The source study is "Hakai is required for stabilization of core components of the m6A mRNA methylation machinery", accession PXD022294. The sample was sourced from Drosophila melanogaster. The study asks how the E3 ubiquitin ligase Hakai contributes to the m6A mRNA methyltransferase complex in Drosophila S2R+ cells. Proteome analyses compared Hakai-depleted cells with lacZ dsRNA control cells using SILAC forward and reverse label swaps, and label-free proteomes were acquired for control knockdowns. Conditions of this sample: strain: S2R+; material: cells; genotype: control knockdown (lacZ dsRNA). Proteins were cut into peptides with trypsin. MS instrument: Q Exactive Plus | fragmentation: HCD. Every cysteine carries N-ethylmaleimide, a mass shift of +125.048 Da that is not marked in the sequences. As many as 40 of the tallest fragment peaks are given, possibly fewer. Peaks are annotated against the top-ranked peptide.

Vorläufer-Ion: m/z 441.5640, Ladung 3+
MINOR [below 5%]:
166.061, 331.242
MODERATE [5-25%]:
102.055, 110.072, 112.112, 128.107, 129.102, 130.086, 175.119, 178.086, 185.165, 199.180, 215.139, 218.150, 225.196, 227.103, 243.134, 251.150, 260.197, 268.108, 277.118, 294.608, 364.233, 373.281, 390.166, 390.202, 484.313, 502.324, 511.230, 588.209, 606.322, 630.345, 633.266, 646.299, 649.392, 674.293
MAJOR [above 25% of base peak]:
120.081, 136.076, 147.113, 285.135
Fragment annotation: [(147.113, "y1"), (260.197, "y2"), (373.281, "y3"), (502.324, "y4"), (649.392, "y5"), (285.135, "b2"), (511.230, "b4"), (674.293, "b5"), (129.102, "y1-H2O"), (130.086, "y1-NH3"), (484.313, "y4-H2O"), (646.299, "a5"), (215.139, "internal-EL-CO"), (227.103, "internal-PE"), (243.134, "internal-EL"), (277.118, "internal-FE"), (390.166, "internal-PEY"), (390.202, "internal-FEL"), (102.055, "imm. E"), (110.072, "imm. H"), (120.081, "imm. F"), (136.076, "imm. Y")]
Peptide candidates:
- FHPEYFELIK (99%)
Modifications: none | Molecular formula: C66H91N13O16 | Error: -0.4 ppm | Intensity explained: 76% | Cleavages seen: 7 of 9 | Neutral mass: 1321.670 Da | Residues whose order the peaks leave open: F1-H2, P3-E4